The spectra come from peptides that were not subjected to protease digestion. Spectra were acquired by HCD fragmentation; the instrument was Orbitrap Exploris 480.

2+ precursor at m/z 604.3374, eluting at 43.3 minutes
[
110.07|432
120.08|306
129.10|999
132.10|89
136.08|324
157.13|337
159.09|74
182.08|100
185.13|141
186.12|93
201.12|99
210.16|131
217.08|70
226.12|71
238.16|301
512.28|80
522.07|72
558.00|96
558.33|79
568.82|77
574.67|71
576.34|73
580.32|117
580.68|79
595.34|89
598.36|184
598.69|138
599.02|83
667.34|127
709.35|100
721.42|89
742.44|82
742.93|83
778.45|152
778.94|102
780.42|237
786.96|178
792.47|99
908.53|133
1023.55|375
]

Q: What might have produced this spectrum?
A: ALDKIRYESL, 99%

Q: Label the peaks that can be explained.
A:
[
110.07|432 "?"
120.08|306 "?"
129.10|999 "?"
132.10|89 "y1"
136.08|324 "Y immonium"
157.13|337 "a2"
159.09|74 "?"
182.08|100 "?"
185.13|141 "b2"
186.12|93 "?"
201.12|99 "y2-H2O"
210.16|131 "?"
217.08|70 "?"
226.12|71 "?"
238.16|301 "?"
512.28|80 "y8++"
522.07|72 "?"
558.00|96 "?"
558.33|79 "?"
568.82|77 "y9++"
574.67|71 "?"
576.34|73 "?"
580.32|117 "?"
580.68|79 "?"
595.34|89 "?"
598.36|184 "?"
598.69|138 "?"
599.02|83 "?"
667.34|127 "y5"
709.35|100 "?"
721.42|89 "?"
742.44|82 "?"
742.93|83 "?"
778.45|152 "?"
778.94|102 "?"
780.42|237 "y6"
786.96|178 "?"
792.47|99 "?"
908.53|133 "y7"
1023.55|375 "y8"
]

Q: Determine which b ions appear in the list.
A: b2.